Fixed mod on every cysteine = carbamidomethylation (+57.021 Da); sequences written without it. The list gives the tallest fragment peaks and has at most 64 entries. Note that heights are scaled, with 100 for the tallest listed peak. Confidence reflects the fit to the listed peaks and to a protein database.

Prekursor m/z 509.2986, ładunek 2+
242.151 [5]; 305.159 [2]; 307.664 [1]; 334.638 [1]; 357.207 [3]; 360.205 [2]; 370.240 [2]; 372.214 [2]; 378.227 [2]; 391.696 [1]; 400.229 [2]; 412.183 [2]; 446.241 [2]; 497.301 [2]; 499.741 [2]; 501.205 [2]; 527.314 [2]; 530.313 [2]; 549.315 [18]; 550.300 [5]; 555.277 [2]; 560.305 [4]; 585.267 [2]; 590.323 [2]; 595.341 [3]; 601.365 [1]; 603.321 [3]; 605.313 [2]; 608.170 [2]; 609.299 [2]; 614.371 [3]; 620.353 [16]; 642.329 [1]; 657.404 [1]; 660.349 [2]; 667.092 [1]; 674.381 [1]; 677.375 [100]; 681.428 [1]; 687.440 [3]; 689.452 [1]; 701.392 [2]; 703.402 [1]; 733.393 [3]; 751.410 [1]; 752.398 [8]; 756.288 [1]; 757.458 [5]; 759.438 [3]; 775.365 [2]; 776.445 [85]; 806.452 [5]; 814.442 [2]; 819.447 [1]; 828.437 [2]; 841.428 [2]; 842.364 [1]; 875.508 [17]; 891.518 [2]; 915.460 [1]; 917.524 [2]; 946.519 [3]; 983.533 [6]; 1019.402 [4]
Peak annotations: y5 (549.32), y6 (620.35), y7 (677.38), y8 (776.45), y9 (875.51), b3 (242.15), y6-NH3 (603.32), y7-NH3 (660.35)
Proposed peptide: AAVVGAGFLGR (99%)
Error: +5.8 ppm
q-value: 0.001
Protein: 3-hydroxybutyryl-CoA dehydrogenase (AM587_10017556, W2FXY5)
Location: 35-45
Species: Phytophthora nicotianae

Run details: Organism: Phytophthora nicotianae. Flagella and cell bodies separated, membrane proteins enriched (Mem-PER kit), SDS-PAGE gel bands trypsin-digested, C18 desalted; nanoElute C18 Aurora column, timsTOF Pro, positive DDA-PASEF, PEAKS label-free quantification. Recorded for this sample: material: zoospore flagella membrane fraction; time: zoospore stage; medium: V8 liquid medium, then 2% water agar for 7 days, zoospores released in water; extract: membrane-enriched (Mem-PER), SDS-PAGE gel band in-gel tryptic digest. The peptides result from digestion with trypsin. Recorded on timsTOF Pro.